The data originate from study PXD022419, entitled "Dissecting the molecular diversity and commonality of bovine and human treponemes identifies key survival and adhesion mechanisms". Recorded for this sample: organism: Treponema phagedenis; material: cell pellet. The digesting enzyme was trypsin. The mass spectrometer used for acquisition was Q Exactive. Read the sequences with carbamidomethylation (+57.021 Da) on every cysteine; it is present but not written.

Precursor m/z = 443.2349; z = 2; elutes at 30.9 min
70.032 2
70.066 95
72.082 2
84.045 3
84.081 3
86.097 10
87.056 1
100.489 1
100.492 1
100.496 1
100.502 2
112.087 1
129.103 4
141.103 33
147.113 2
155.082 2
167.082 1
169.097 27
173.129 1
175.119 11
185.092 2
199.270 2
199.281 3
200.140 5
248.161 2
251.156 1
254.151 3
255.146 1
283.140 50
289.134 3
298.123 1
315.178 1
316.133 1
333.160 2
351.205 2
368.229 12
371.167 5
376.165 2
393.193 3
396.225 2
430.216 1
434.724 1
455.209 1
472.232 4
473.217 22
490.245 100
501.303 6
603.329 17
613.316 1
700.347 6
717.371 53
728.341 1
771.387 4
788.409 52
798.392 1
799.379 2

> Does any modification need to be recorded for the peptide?
No, none.

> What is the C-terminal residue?
The residue is arginine (R).

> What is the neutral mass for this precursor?
It comes to 884.455 Da, via (m/z − 1.00728) × 2.

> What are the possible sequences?
PANIPSMR
Chance of being right: 0.99

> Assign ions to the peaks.
y1+ 175.119
y3+ 393.193
y4+ 490.245
y5+ 603.329
y6+ 717.371
y7+ 788.409
b2+ 169.097
b3+ 283.140
b4+ 396.225
y2-NH3+ 289.134
y3-NH3+ 376.165
y4-H2O+ 472.232
y4-NH3+ 473.217
y6-NH3+ 700.347
y7-NH3+ 771.387
a2+ 141.103
a3+ 255.146
a4+ 368.229
prec-NH3++ 434.724
internal-PS-H2O 167.082
internal-PS 185.092
internal-PSM-H2O 298.123
internal-PSM 316.133
imm(P) 70.066
imm(L/I) 86.097
imm(N) 87.056
imm(R-NH3) 112.087

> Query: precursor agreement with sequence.
Calculated m/z: 443.2342; error: +1.6 ppm.

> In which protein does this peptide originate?
Small ribosomal subunit protein uS4 (rpsD, A0A0B7GZT0, Treponema phagedenis), residues 128 to 135; number of other genes with the same peptide: 1.

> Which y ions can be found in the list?
y1, y3, y4, y5, y6 and y7.